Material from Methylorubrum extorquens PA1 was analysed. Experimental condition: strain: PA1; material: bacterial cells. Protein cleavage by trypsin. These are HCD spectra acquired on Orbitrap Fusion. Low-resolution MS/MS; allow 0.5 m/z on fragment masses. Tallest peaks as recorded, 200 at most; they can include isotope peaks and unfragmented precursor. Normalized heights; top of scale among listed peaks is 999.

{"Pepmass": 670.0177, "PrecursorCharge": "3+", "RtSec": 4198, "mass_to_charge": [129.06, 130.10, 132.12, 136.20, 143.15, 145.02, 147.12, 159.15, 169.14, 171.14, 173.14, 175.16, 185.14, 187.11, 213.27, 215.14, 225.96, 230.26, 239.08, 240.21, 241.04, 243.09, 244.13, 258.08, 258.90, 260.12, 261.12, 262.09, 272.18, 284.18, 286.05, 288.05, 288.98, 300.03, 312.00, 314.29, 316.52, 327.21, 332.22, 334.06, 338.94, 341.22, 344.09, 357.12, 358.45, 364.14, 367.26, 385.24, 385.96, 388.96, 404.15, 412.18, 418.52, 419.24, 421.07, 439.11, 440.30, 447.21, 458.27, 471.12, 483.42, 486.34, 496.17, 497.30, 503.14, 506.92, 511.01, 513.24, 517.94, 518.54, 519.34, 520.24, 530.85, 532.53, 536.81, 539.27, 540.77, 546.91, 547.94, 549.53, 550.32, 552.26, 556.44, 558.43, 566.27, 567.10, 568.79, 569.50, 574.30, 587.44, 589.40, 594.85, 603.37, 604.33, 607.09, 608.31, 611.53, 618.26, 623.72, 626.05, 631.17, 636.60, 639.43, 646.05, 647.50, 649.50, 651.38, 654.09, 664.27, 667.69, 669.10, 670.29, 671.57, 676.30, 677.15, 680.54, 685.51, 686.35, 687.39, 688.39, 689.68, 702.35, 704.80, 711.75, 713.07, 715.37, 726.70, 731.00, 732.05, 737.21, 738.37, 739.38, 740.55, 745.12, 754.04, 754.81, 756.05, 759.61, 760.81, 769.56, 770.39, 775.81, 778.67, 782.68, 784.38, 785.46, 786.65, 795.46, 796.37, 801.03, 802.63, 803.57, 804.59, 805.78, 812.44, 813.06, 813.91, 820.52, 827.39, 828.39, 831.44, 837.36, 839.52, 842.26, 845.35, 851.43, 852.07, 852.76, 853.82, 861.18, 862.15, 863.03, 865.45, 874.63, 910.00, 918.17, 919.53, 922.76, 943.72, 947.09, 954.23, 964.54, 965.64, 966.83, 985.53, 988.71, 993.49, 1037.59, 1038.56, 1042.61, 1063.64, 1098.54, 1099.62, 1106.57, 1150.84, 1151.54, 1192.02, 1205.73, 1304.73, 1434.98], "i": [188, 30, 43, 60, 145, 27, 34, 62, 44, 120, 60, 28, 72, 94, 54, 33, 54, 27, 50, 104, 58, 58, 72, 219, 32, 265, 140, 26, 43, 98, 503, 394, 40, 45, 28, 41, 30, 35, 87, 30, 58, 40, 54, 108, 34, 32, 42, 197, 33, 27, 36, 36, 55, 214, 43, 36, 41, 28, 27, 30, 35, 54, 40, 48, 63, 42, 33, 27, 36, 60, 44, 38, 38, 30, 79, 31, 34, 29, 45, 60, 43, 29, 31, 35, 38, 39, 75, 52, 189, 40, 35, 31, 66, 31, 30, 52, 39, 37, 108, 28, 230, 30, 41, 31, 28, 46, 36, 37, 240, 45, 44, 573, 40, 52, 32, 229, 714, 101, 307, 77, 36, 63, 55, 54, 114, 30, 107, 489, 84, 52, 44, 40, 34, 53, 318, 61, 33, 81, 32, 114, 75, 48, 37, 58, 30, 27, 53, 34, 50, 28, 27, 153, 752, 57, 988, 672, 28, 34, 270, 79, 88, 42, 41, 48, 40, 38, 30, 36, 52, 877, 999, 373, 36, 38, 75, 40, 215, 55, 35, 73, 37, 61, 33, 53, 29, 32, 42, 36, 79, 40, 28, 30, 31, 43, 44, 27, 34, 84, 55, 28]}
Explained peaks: 147.12: y1, 332.22: y3, 419.24: y4, 702.35: y7, 759.61: y8, 623.72: y12(2+), 731.00: y14(2+), 812.44: y15(2+), 862.15: y16(2+), 286.05: b3, 385.24: b4, 129.06: y1-18, 803.57: y15-18(2+), 258.08: a3, 357.12: a4, 631.17: y6 or b6-18, 680.54: y13(2+) or b13-18(2+), 664.27: prec-18(3+), 760.81: y8 13C
Match: N[+0.9840]GIVYTLDRTDGALVSANK
Match confidence: almost certain, 99%
Alternatives: n/a
Mods: deamidation on N1
Calculated monoisotopic mass: 2007.0273 Da
Mass error: +2.0 ppm
Share of listed intensity explained: 27%
Bond coverage: 9 of 18
Measured neutral mass: 2007.031 Da